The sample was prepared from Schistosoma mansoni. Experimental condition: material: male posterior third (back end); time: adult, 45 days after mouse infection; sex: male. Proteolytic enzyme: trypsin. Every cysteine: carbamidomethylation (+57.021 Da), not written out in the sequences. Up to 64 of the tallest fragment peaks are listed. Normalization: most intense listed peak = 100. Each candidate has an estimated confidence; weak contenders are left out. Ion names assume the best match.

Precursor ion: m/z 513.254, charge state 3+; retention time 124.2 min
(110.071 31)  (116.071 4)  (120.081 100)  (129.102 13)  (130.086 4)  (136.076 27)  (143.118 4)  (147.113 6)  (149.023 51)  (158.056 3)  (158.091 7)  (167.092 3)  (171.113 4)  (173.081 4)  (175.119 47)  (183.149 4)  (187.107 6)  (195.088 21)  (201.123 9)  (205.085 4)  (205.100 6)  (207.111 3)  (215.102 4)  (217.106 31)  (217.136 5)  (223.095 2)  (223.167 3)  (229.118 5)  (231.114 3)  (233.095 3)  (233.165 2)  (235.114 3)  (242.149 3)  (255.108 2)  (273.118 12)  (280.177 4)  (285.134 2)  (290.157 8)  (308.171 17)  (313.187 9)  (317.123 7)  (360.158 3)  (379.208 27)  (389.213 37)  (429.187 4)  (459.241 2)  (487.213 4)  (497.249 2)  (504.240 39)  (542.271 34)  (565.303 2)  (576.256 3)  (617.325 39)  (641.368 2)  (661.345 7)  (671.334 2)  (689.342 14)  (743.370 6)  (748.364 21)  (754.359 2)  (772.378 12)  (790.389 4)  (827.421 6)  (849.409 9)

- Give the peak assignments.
  immonium H = 110.071, immonium F = 120.081, immonium Y = 136.076, int(GI-CO) = 143.118, y1-NH3 = 158.091, a2 = 167.092, int(GI) = 171.113, y1 = 175.119, int(DV-CO) = 187.107, b2 = 195.088, int(LD-CO) = 201.123, int(TM-CO) = 205.100, int(DV) = 215.102, int(LD) = 229.118, int(TM) = 233.095, int(GIA) = 242.149, y2-NH3 = 273.118, a3 = 280.177, b3-H2O = 290.157, b3 = 308.171, int(MLD) = 360.158, b4 = 379.208, y3 = 389.213, y4-NH3 = 487.213, y4 = 504.240, b5 = 542.271, y5 = 617.325, a6 = 661.345, b6-H2O = 671.334, b6 = 689.342, y6 = 748.364, b7-H2O = 772.378, b7 = 790.389, y7 = 849.409

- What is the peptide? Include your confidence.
  HGIAYFTMLDVDR (confidence 99%)

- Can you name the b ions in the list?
  b2, b3, b4, b5, b6 and b7.